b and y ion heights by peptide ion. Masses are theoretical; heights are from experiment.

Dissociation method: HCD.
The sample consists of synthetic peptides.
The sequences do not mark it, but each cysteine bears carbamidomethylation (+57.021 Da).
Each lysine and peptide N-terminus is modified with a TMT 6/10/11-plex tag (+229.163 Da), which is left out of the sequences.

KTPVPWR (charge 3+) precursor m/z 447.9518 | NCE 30
-----
175.119[428] <y_1>
294.218[143] <b_1²⁺>
344.742[285] <b_2²⁺>
442.802[999] <b_4²⁺>
458.251[143] <y_3>
491.328[71] <b_5²⁺>
584.368[214] <b_6²⁺>
654.372[214] <y_5>
755.420[71] <y_6>
-----

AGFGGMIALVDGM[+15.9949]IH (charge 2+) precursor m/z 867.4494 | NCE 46
-----
156.077[999] <y_1>
269.161[100] <y_2>
301.207[110] <b_1>
358.229[90] <b_2>
505.297[90] <b_3>
562.319[90] <b_4>
619.340[390] <b_5>
750.381[699] <b_6>
863.465[280] <b_7>
934.502[320] <b_8>
1047.586[70] <b_9>
1146.654[10] <b_10>
1261.681[20] <b_11>
1318.703[10] <b_12>
-----

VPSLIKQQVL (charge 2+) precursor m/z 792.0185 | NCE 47
-----
132.102[30] <y_1>
231.170[320] <y_2>
329.239[999] <b_1>
426.291[40] <b_2>
513.323[190] <b_3>
548.878[30] <b_6²⁺>
612.908[30] <b_7²⁺>
626.407[180] <b_4>
739.492[80] <b_5>
844.545[110] <y_5>
957.629[40] <y_6>
1070.714[20] <y_7>
1157.745[20] <y_8>
1254.798[30] <y_9>
-----

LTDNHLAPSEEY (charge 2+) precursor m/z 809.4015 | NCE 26
-----
182.081[30] <y_1>
311.124[10] <y_2>
343.254[20] <b_1>
440.166[20] <y_3>
462.261[150] <b_6²⁺>
497.780[310] <b_7²⁺>
527.198[20] <y_4>
546.306[20] <b_8²⁺>
559.329[140] <b_3>
589.822[40] <b_9²⁺>
624.251[769] <y_5>
654.343[140] <b_10²⁺>
673.372[140] <b_4>
695.288[250] <y_6>
718.865[340] <b_11²⁺>
808.372[20] <y_7>
810.431[400] <b_5>
923.515[529] <b_6>
945.431[10] <y_8>
994.552[999] <b_7>
1059.474[30] <y_9>
-----

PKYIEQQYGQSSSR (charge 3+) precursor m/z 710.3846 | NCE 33
-----
175.119[272] <y_1>
262.151[61] <y_2>
342.744[303] <b_2²⁺>
349.183[61] <y_3>
424.276[757] <b_3²⁺>
436.215[182] <y_4>
480.818[757] <b_4²⁺>
545.339[999] <b_5²⁺>
564.274[91] <y_5>
609.368[696] <b_6²⁺>
621.295[545] <y_6>
673.398[969] <b_7²⁺>
684.481[30] <b_2>
754.929[272] <b_8²⁺>
783.440[212] <b_9²⁺>
784.358[454] <y_7>
847.469[151] <b_10²⁺>
890.985[61] <b_11²⁺>
901.965[30] <y_13²⁺>
912.417[212] <y_8>
934.501[30] <b_12²⁺>
960.628[30] <b_4>
978.017[151] <b_13²⁺>
1040.476[212] <y_9>
1089.671[61] <b_5>
1169.518[212] <y_10>
1282.602[61] <y_11>
1445.666[30] <y_12>
-----

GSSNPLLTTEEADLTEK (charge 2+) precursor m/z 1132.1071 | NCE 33
-----
287.192[90] <b_1>
374.224[140] <b_2>
376.276[569] <y_1>
461.256[220] <b_3>
505.318[210] <y_2>
575.299[999] <b_4>
606.366[320] <y_3>
672.351[180] <b_5>
719.450[659] <y_4>
785.435[589] <b_6>
834.477[170] <y_5>
844.961[40] <y_13²⁺>
898.520[569] <b_7>
905.514[200] <y_6>
999.567[250] <b_8>
1034.557[160] <y_7>
1100.615[70] <b_9>
1163.599[100] <y_8>
1229.657[90] <b_10>
1264.647[190] <y_9>
1358.700[90] <b_11>
1365.695[370] <y_10>
1429.737[40] <b_12>
1478.779[140] <y_11>
1544.764[170] <b_13>
1657.848[30] <b_14>
1688.916[160] <y_13>
1887.938[20] <b_16>
1889.990[20] <y_15>
-----

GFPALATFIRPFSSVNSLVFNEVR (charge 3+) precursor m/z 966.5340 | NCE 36
-----
175.119[360] <y_1>
274.187[460] <y_2>
287.192[310] <b_1>
403.230[40] <y_3>
434.260[569] <b_2>
517.273[40] <y_4>
531.313[30] <b_3>
602.350[200] <b_4>
652.390[390] <b_10²⁺>
664.341[70] <y_5>
715.434[200] <b_5>
763.410[60] <y_6>
774.450[20] <b_12²⁺>
786.471[180] <b_6>
797.915[40] <y_14²⁺>
817.966[50] <b_13²⁺>
861.482[110] <b_14²⁺>
875.965[50] <y_15²⁺>
876.494[60] <y_7>
887.519[160] <b_7>
911.017[110] <b_15²⁺>
932.507[30] <y_16²⁺>
963.526[90] <y_8>
968.038[140] <b_16²⁺>
1006.042[30] <y_17²⁺>
1011.554[260] <b_17²⁺>
1034.587[140] <b_8>
1056.565[70] <y_18²⁺>
1068.096[310] <b_18²⁺>
1077.569[150] <y_9>
1092.084[130] <y_19²⁺>
1117.630[340] <b_19²⁺>
1147.671[90] <b_9>
1148.626[130] <y_20²⁺>
1176.637[80] <y_10>
1184.145[70] <y_21²⁺>
1191.165[100] <b_20²⁺>
1232.671[999] <y_22²⁺>
1248.186[140] <b_21²⁺>
1263.669[100] <y_11>
1306.205[110] <y_23²⁺>
1312.707[190] <b_22²⁺>
1350.701[110] <y_12>
1362.242[170] <b_23²⁺>
1497.770[40] <y_13>
1594.822[460] <y_14>
-----

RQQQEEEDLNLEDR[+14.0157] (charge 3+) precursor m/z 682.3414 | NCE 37
-----
189.135[679] <y_1>
193.639[40] <b_1²⁺>
257.669[70] <b_2²⁺>
304.162[390] <y_2>
321.698[90] <b_3²⁺>
385.727[80] <b_4²⁺>
386.271[50] <b_1>
433.204[110] <y_3>
450.248[190] <b_5²⁺>
514.330[50] <b_2>
514.770[220] <b_6²⁺>
546.288[120] <y_4>
579.291[150] <b_7²⁺>
636.805[999] <b_8²⁺>
642.388[30] <b_3>
660.331[220] <y_5>
693.347[180] <b_9²⁺>
750.368[380] <b_10²⁺>
770.447[20] <b_4>
773.415[250] <y_6>
806.910[60] <b_11²⁺>
871.431[100] <b_12²⁺>
888.442[120] <y_7>
899.490[20] <b_5>
928.945[100] <b_13²⁺>
1017.485[90] <y_8>
1028.532[10] <b_6>
1146.527[70] <y_9>
1272.602[40] <b_8>
1275.570[30] <y_10>
1499.729[20] <b_10>
-----

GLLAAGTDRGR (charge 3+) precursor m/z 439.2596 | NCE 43
-----
175.119[200] <y_1>
194.624[430] <y_3²⁺>
232.140[320] <y_2>
252.138[40] <y_4²⁺>
287.192[370] <b_1>
302.662[20] <y_5²⁺>
331.172[50] <y_6²⁺>
366.691[60] <y_7²⁺>
388.242[150] <y_3>
400.276[999] <b_2>
402.210[90] <y_8²⁺>
458.752[70] <y_9²⁺>
513.360[569] <b_3>
515.294[20] <y_10²⁺>
584.397[240] <b_4>
655.434[30] <b_5>
661.338[20] <y_6>
712.456[20] <b_6>
732.375[20] <y_7>
803.412[20] <y_8>
-----

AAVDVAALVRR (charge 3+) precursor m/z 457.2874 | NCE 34
-----
175.119[320] <y_1>
215.648[20] <y_3²⁺>
272.190[50] <y_4²⁺>
301.207[40] <b_1>
307.708[80] <y_5²⁺>
331.220[30] <y_2>
343.227[110] <y_6²⁺>
372.244[100] <b_2>
392.761[999] <y_7²⁺>
430.288[70] <y_3>
450.275[20] <y_8²⁺>
471.313[80] <b_3>
499.809[10] <y_9²⁺>
535.327[40] <y_10²⁺>
543.373[40] <y_4>
586.340[509] <b_4>
598.372[120] <b_10²⁺>
614.410[60] <y_5>
685.408[110] <b_5>
756.445[40] <b_6>
827.482[40] <b_7>
-----